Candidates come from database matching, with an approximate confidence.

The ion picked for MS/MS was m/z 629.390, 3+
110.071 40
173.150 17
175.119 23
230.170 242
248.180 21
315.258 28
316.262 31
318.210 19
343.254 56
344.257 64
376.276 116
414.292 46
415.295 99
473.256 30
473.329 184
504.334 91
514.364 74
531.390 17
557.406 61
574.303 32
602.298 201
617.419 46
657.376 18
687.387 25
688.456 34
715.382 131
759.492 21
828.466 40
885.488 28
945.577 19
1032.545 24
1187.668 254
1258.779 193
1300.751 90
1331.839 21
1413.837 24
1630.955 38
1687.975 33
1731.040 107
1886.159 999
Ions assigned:
y1 +K(+229.16)	376.276
y2 +P	473.329
b6	1187.668
b7 +L	1300.751
b8 +I	1413.837
precursor	1886.159
whole tag	230.170
Suggested sequence: (+229.16)-EQK(+229.16)EVDLIPK(+229.16)
Estimated confidence: strong, 90%
PTMs: a TMT 6/10/11-plex tag on the N-terminus, a TMT 6/10/11-plex tag on K3 and a TMT 6/10/11-plex tag on K10; Theoretical neutral mass: 1885.1493 Da; Explained intensity: 52%; Order not shown by the fragments: E1-D6

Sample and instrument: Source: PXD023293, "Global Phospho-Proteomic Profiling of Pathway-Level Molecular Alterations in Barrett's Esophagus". The sample was sourced from Homo sapiens. The sample: material: esophageal biopsy; multiplexed: Barrett's esophagus, paired adjacent normal and non-Barrett's control biopsies. Digestion enzyme: trypsin. The instrument was Q Exactive HF-X. These are deconvoluted peaks, so an ion of higher charge, the precursor included, can appear at its 1+ m/z.